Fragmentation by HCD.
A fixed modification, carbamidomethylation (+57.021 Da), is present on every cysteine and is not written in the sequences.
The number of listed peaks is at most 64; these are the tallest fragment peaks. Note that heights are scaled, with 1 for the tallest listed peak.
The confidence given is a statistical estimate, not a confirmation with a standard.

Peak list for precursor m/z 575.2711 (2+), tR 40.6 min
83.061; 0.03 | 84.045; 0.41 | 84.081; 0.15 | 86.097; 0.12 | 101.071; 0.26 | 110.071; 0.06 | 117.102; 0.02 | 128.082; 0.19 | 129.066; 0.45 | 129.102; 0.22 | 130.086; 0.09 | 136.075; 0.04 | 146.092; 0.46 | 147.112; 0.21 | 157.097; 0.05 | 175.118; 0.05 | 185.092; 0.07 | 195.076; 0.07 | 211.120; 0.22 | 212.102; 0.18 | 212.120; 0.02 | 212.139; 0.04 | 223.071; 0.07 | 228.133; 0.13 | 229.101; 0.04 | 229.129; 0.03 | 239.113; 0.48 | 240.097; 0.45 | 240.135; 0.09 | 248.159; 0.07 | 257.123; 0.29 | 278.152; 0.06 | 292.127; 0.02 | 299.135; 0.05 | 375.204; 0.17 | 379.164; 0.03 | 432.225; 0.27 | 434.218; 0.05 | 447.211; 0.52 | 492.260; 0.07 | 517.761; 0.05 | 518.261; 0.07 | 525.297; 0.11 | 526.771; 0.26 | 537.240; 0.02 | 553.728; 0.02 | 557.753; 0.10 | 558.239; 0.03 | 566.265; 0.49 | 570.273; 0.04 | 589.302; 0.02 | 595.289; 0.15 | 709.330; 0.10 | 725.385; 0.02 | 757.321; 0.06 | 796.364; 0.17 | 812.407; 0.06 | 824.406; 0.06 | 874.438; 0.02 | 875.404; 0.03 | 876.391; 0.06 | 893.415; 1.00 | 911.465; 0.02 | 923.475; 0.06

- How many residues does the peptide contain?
  10 residues long.

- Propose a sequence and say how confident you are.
  QQPSNYGPMK (0.99)

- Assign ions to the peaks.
  * 84.045 = imm. Q-NH3
* 84.081 = imm. K-NH3
* 101.071 = a1
* 129.102 = y1-H2O
* 130.086 = y1-NH3
* 136.075 = imm. Y
* 147.112 = y1
* 157.097 = int(PS-CO)
* 185.092 = int(PS)
* 229.101 = int(PM)
* 229.129 = a2
* 239.113 = b2-H2O
* 240.097 = b2-NH3
* 257.123 = b2
* 278.152 = y2
* 299.135 = int(PSN)
* 375.204 = y3
* 432.225 = y4
* 447.211 = y8++
* 537.240 = b5-H2O
* 566.265 = precursor-H2O++
* 595.289 = y5
* 709.330 = y6
* 757.321 = b7-H2O
* 796.364 = y7
* 875.404 = y8-H2O
* 876.391 = y8-NH3
* 893.415 = y8

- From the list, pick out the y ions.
  y1, y2, y3, y4, y5, y6, y7 and y8.